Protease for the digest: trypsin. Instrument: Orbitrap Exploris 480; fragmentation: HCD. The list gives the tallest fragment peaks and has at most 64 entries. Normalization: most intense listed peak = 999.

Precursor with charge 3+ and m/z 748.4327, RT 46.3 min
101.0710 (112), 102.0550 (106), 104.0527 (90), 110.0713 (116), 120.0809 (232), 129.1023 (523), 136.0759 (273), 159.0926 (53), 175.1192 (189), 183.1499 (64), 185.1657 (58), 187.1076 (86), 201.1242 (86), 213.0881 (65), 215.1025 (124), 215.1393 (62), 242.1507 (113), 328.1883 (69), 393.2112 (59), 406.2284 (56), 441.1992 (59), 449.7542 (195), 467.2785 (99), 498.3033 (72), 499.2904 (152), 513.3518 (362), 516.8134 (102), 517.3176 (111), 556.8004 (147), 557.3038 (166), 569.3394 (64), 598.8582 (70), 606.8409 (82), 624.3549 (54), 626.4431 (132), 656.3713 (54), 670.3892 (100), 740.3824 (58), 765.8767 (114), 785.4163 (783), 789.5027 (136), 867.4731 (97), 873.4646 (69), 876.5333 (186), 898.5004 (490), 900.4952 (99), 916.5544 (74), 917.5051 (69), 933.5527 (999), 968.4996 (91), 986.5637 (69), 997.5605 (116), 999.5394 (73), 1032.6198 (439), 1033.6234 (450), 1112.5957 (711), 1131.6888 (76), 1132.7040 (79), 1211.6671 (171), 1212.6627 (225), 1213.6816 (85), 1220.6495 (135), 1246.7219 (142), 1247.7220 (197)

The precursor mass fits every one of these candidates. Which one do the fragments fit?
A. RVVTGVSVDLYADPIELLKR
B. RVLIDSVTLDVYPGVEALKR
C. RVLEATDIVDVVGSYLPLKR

The answer is C. Number of matched b and y ions: 1 for A, 1 for B and 22 for C.

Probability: 0.99
Interpreted peaks:
102.0550,imm E
120.0809,b2-NH3(2+)
136.0759,imm Y
175.1192,y1
187.1076,int(VD-CO)
215.1025,int(VD)
328.1883,int(DIV)
393.2112,b7(2+)
449.7542,b8(2+)
467.2785,y8(2+)
498.3033,b4
499.2904,b9(2+)
513.3518,y4
516.8134,y9(2+)
517.3176,y9(2+)+i
556.8004,b10(2+)
557.3038,b10(2+)+i
569.3394,b5
670.3892,b6
785.4163,b7
789.5027,y6
876.5333,y7
898.5004,b8
933.5527,y8
997.5605,b9
1032.6198,y9
1033.6234,y9+i
1112.5957,b10
1131.6888,y10
1211.6671,b11
1212.6627,b11+i
1246.7219,y11
1247.7220,y11+i